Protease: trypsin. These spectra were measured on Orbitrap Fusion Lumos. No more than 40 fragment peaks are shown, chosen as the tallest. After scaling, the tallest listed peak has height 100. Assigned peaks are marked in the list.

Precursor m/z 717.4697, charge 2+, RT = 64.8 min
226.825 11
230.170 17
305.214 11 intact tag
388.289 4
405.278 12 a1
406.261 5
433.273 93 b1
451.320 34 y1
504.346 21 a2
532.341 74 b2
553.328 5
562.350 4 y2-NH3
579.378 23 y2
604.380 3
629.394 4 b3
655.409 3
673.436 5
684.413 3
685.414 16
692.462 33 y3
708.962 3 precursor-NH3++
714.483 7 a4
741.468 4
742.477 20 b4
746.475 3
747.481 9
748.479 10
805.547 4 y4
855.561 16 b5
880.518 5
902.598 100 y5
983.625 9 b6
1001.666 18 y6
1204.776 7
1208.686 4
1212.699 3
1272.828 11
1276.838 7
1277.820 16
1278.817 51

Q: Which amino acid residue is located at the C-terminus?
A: K (lysine).

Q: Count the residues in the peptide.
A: 7 amino acid residues.

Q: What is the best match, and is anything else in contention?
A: (+304.21)-QVPILQK(+304.21)
Match confidence: 0.99